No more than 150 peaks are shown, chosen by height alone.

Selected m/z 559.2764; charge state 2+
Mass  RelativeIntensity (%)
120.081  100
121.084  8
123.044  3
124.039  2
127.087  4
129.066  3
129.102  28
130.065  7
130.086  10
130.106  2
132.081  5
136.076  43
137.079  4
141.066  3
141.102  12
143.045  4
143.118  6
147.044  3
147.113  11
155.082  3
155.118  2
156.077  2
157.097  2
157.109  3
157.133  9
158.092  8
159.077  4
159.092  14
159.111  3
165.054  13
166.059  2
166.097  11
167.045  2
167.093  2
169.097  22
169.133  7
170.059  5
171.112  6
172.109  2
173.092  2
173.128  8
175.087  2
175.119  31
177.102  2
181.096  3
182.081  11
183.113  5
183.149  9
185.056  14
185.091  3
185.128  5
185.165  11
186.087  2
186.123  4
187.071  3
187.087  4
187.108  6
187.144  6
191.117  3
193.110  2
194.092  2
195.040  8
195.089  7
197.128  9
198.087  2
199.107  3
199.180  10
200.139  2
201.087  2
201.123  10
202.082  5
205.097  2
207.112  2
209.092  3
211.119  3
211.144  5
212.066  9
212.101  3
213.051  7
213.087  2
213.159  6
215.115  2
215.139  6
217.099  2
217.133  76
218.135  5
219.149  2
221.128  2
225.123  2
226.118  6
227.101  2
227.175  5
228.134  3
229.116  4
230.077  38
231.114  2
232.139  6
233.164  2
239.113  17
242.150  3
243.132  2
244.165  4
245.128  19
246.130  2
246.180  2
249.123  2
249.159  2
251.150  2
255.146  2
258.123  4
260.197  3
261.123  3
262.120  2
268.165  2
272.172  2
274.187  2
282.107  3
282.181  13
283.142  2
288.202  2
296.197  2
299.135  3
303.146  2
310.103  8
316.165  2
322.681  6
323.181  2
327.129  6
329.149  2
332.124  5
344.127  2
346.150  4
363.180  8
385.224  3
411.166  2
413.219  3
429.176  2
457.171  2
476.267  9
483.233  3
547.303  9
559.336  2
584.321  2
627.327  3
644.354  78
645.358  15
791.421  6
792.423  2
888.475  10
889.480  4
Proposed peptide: DNPFPAIMGR
Probability: 0.99
Other possibilities: none close
Modified residues: none; Formula: C49H76N14O14S; Theoretical neutral mass: 1116.5386 Da; Mass error: -0.3 ppm; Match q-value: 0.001; Residues the ladder does not order: D1-N2
Explained peaks:
175.119 y1
232.139 y2
363.180 y3
476.267 y4
547.303 y5
644.354 y6
322.681 y6++
791.421 y7
888.475 y8
230.077 b2
327.129 b3
157.109 y1-H2O
158.092 y1-NH3
215.115 y2-NH3
346.150 y3-NH3
627.327 y6-NH3
212.066 b2-H2O
213.051 b2-NH3
310.103 b3-NH3
457.171 b4-NH3
202.082 a2
299.135 a3
282.181 int PAI
316.165 int FPA
413.219 int PFPA
120.081 immonium F
121.084 immonium F iso1
323.181 y6++ iso1
645.358 y6 iso1
792.423 y7 iso1
889.480 y8 iso1

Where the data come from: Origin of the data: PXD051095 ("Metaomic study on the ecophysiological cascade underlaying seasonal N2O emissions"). Sample conditions: organism: wastewater treatment plant microbial community; extract: total protein, tryptic peptides. Protein digestion was performed with trypsin. These are HCD spectra acquired on Q Exactive Plus.